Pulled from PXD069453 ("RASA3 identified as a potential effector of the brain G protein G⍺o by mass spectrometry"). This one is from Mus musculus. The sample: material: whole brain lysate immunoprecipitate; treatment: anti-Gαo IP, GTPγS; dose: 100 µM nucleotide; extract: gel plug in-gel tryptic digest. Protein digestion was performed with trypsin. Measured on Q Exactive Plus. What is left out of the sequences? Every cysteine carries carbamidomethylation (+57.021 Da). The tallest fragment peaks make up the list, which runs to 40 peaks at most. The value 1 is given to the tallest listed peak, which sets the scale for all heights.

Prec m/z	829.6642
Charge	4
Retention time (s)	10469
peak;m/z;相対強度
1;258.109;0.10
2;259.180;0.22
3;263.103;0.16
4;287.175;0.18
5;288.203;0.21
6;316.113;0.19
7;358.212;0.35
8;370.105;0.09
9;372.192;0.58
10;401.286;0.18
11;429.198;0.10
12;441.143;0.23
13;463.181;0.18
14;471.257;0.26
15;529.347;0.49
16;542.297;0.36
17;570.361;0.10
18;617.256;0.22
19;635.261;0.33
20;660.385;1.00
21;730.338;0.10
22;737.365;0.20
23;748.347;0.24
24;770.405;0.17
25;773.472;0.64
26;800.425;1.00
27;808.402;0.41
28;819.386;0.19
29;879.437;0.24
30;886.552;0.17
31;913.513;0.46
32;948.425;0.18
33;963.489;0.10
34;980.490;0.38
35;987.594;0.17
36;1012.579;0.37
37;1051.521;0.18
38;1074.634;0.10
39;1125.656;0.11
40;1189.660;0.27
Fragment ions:
- 288.203: y2
- 401.286: y3
- 529.347: y4
- 660.385: y5
- 773.472: y6
- 886.552: y7
- 987.594: y8
- 1074.634: y9
- 1189.660: y10
- 963.489: y16²⁺
- 635.261: b6
- 748.347: b7
- 819.386: b8
- 948.425: b9
- 617.256: b6-H2O
- 730.338: b7-H2O
- 263.103: internal FD
- 316.113: internal DEA
- 429.198: internal DEAI
- 463.181: internal AFDE
Best candidate: TAFDEAIAELDTLNEDSYKDSTLIMQLLR
Conf.: 0.99
Monoisotopic mass: 3314.6228 Da; Error: +1.5 ppm; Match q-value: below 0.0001; Source protein: 14-3-3 protein theta (Ywhaq, P68254); Protein positions: 194-222; Taxon: Mus musculus; Measured neutral mass: 3314.628 Da; Residues the ladder does not order: T1-A6, L10-L13, N14-K19, L28-R29